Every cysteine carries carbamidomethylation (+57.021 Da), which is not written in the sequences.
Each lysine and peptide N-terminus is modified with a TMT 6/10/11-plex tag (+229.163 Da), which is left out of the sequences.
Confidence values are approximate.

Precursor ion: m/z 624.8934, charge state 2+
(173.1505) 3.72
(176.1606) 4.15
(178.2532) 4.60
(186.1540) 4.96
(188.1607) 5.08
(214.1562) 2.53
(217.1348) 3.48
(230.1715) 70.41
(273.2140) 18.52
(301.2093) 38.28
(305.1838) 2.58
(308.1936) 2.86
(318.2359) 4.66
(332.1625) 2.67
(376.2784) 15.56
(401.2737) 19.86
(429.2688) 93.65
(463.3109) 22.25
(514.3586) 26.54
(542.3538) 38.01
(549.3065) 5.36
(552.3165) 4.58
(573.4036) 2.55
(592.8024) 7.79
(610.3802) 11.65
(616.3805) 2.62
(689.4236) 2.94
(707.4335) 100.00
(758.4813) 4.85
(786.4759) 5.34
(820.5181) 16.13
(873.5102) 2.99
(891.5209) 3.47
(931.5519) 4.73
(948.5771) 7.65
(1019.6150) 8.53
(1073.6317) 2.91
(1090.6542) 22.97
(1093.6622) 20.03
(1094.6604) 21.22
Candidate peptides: {"AQLPFSK": 0.99}
Modifications: only the fixed ones
Elemental formula: C53[13C]8H99N11[15N]2O14
Theoretical neutral mass: 1247.7644 Da
Precursor mass error: +6.3 ppm
Explained intensity: 79%
Bond coverage: 6 of 6
From protein: 4Fe-4S ferredoxin-type domain-containing protein (Dhaf_3083, B8G045)
Location: 421-427
Taxon: Desulfitobacterium hafniense
Precursor neutral mass: 1247.772 Da
Fragment ions: y4 = 707.4335, b2 = 429.2688, tag ion = 230.1715, b1 = 301.2093, b3 = 542.3538, a3 = 514.3586, y2 = 463.3109, a2 = 401.2737, a1 = 273.2140, y5 = 820.5181, y1 = 376.2784, y3 = 610.3802, y6 = 948.5771, b5 = 786.4759, a5 = 758.4813, y6-NH3 = 931.5519, b6 = 873.5102, y4-H2O = 689.4236, int PFS = 332.1625, parent-NH3(2+) = 616.3805

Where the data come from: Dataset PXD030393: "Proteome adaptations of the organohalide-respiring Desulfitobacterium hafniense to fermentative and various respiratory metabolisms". This sample is of Desulfitobacterium hafniense DCB-2 origin. Sample conditions: strain: DCB-2; material: cells; extract: OFF-Gel peptide fraction; fraction: 12. Cleaved with trypsin. Instrument: Orbitrap Fusion Lumos; fragmentation: HCD.